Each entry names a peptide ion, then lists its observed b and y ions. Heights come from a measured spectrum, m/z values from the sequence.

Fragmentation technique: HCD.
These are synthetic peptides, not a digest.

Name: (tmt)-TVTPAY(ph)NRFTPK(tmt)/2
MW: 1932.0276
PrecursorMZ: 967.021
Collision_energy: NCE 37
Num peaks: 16
331.2179 100 b1
376.2757 29 y1
430.2863 82 b2
473.3285 82 y2
531.3340 78 b3
574.3762 13 y3
606.8024 9 b8++
701.8577 14 y9++
721.4446 16 y4
730.8605 7 b10++
752.3816 9 y10++
779.3868 11 b11++
1402.7081 40 y9
1460.7136 7 b10
1503.7559 15 y10
1602.8242 9 y11

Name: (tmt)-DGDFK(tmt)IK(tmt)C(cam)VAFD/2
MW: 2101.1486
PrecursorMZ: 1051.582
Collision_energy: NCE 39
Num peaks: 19
281.1132 3 y2
345.1971 47 b1
402.2186 6 b2
517.2455 100 b3
664.3140 10 b4
719.9282 3 y8++
746.4606 38 b7++
793.4625 21 y9++
826.4759 33 b8++
876.0101 32 b9++
879.4866 18 y11++
911.5286 29 b10++
968.5073 26 y6
985.0629 8 b11++
1021.5718 40 b5
1081.5913 12 y7
1134.6559 15 b6
1438.8492 4 y8
1585.9176 6 y9

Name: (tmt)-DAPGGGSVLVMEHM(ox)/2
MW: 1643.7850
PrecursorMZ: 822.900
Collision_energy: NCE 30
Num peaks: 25
166.0532 13 y1
303.1122 100 y2
345.1971 65 b1
416.2343 72 b2
432.1548 18 y3
513.2870 5 b3
563.1953 36 y4
570.3085 7 b4
615.2863 1 y12++
627.3300 9 b5
662.2637 10 y5
684.3514 12 b6
740.3768 34 b13++
771.3834 49 b7
775.3477 8 y6
870.4518 91 b8
983.5359 93 b9
1018.4696 2 y9
1075.4911 2 y10
1082.6044 77 b10
1132.5126 2 y11
1213.6448 31 b11
1229.5653 9 y12
1300.6024 3 y13
1342.6874 48 b12

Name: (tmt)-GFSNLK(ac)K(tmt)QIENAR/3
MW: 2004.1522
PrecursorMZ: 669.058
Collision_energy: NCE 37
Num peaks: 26
175.1190 93 y1
246.1561 21 y2
287.1917 29 b1
360.1990 72 y3
434.2601 34 b2
489.2416 28 y4
521.2921 21 b3
544.3247 16 y7++
602.3256 26 y5
629.3774 19 y8++
635.3350 71 b4
638.3949 89 b7++
685.9195 14 y9++
702.4242 100 b8++
730.3842 41 y6
742.9410 18 y10++
748.4191 42 b5
758.9662 37 b9++
786.4570 28 y11++
823.4875 56 b10++
859.9912 21 y12++
880.5090 50 b11++
916.0275 61 b12++
918.5247 32 b6
1087.6421 16 y7
1257.7477 7 y8

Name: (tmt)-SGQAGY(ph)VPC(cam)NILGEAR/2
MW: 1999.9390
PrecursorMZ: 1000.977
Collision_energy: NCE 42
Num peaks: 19
175.1190 78 y1
246.1561 100 y2
317.2022 51 b1
374.2237 41 b2
375.1987 6 y3
432.2201 33 y4
502.2823 78 b3
545.3042 36 y5
573.3194 35 b4
630.3409 58 b5
658.3882 12 y6
772.4312 11 y7
873.3705 48 b6
932.4619 4 y8
972.4389 30 b7
1029.5146 31 y9
1128.5830 6 y10
1428.6342 2 y12
1826.8346 1 b15